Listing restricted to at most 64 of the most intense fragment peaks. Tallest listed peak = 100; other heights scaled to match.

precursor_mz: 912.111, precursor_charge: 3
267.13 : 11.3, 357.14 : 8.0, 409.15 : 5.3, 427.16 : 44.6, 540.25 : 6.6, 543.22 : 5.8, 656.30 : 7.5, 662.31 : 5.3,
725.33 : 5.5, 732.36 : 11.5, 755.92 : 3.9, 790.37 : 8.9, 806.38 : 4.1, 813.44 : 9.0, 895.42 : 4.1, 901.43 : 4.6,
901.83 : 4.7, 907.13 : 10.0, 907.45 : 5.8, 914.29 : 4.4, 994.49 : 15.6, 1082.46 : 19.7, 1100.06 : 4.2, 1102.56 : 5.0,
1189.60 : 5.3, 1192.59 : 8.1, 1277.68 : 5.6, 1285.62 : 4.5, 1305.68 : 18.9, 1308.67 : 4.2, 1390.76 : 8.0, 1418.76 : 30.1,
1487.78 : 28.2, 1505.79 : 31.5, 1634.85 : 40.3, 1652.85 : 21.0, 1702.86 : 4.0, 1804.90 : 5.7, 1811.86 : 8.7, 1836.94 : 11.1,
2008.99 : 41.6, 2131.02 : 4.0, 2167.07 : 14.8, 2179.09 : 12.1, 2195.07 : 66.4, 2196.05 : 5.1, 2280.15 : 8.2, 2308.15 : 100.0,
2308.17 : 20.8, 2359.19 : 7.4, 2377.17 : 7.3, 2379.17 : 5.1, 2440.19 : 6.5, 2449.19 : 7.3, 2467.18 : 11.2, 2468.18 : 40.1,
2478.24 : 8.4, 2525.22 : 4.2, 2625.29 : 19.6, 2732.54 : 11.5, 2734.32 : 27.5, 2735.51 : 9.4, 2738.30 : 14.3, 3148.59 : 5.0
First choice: VFHLTC(cam)HVPTLLSFPSGDWIC(cam)TF
Probability: 0.99
Monoisotopic mass: 2733.3084 Da
Matched intensity: 70%
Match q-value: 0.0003
Source protein: E3 ubiquitin-protein ligase TRIM33 (Trim33, Q99PP7)
Neutral mass: 2733.311 Da
Peptide ends: one end was not made by the enzyme
Residues the ladder does not order: V1-H7, P9-T10, P15-S16, G17-D18, T22-F23
What each peak is:
267.13 : 11.3 y2, 357.14 : 8.0 int. PSGD, 409.15 : 5.3 y3-18, 427.16 : 44.6 y3, 540.25 : 6.6 y4, 543.22 : 5.8 int. PSGDW, 656.30 : 7.5 int. PSGDWI, 662.31 : 5.3 unassigned,
725.33 : 5.5 unassigned, 732.36 : 11.5 unassigned, 755.92 : 3.9 unassigned, 790.37 : 8.9 unassigned, 806.38 : 4.1 unassigned, 813.44 : 9.0 unassigned, 895.42 : 4.1 b7, 901.43 : 4.6 unassigned,
901.83 : 4.7 unassigned, 907.13 : 10.0 unassigned, 907.45 : 5.8 unassigned, 914.29 : 4.4 unassigned, 994.49 : 15.6 b8, 1082.46 : 19.7 y9, 1100.06 : 4.2 unassigned, 1102.56 : 5.0 unassigned,
1189.60 : 5.3 unassigned, 1192.59 : 8.1 b10, 1277.68 : 5.6 a11, 1285.62 : 4.5 unassigned, 1305.68 : 18.9 b11, 1308.67 : 4.2 unassigned, 1390.76 : 8.0 a12, 1418.76 : 30.1 b12,
1487.78 : 28.2 b13-18, 1505.79 : 31.5 b13, 1634.85 : 40.3 b14-18, 1652.85 : 21.0 b14, 1702.86 : 4.0 unassigned, 1804.90 : 5.7 unassigned, 1811.86 : 8.7 unassigned, 1836.94 : 11.1 b16,
2008.99 : 41.6 b18, 2131.02 : 4.0 unassigned, 2167.07 : 14.8 a19, 2179.09 : 12.1 unassigned, 2195.07 : 66.4 b19, 2196.05 : 5.1 unassigned, 2280.15 : 8.2 a20, 2308.15 : 100.0 b20,
2308.17 : 20.8 unassigned, 2359.19 : 7.4 unassigned, 2377.17 : 7.3 unassigned, 2379.17 : 5.1 unassigned, 2440.19 : 6.5 a21, 2449.19 : 7.3 unassigned, 2467.18 : 11.2 unassigned, 2468.18 : 40.1 b21,
2478.24 : 8.4 unassigned, 2525.22 : 4.2 unassigned, 2625.29 : 19.6 unassigned, 2732.54 : 11.5 unassigned, 2734.32 : 27.5 prec, 2735.51 : 9.4 unassigned, 2738.30 : 14.3 unassigned, 3148.59 : 5.0 unassigned

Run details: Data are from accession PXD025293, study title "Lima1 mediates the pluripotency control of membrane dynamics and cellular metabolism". Origin (species): Mus musculus. Sample conditions: treatment: proximity-dependent biotinylation of Lima1 interactors; extract: anti-biotin antibody enrichment of biotinylated peptides. Proteolysis: trypsin. MS used: timsTOF Pro. Peaks come from MaxQuant's processed lists, in which most multiply charged fragments are given as 1+.